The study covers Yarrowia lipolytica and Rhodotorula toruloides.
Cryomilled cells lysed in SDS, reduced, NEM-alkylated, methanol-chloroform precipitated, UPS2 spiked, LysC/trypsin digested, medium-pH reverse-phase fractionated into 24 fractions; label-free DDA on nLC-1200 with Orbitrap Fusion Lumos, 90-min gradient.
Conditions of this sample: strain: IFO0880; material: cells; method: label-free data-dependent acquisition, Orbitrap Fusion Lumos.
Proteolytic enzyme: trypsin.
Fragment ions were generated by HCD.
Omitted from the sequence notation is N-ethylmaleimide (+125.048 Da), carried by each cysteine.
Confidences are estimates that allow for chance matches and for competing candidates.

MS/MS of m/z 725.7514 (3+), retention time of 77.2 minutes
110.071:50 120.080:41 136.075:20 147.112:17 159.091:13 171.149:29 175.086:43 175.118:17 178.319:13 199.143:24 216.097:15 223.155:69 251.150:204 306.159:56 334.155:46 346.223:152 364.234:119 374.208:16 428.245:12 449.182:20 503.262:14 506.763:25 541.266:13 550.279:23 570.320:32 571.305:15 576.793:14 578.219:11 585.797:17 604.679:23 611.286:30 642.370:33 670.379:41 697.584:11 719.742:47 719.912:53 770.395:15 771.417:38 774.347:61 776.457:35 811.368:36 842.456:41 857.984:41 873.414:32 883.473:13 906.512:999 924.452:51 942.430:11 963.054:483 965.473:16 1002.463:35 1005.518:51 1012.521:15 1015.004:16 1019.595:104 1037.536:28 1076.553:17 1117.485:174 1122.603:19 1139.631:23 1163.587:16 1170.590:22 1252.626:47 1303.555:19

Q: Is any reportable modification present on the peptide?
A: Modifications to report: none.

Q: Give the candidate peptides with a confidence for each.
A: {"HLLPYLVSLPPAERPAFVR": 0.99}

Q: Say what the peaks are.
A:
- 110.071: H immonium
- 120.080: F immonium
- 136.075: Y immonium
- 175.118: y1
- 223.155: a2
- 251.150: b2
- 346.223: b3-H2O
- 364.234: b3
- 374.208: int LPY
- 570.320: y10++
- 604.679: y16+++
- 642.370: y17+++
- 670.379: y12++
- 719.742: precursor-H2O+++
- 719.912: y13++
- 776.457: y14++
- 857.984: y15++
- 906.512: y16++
- 963.054: y17++
- 1019.595: y18++
- 1122.603: y10-NH3
- 1139.631: y10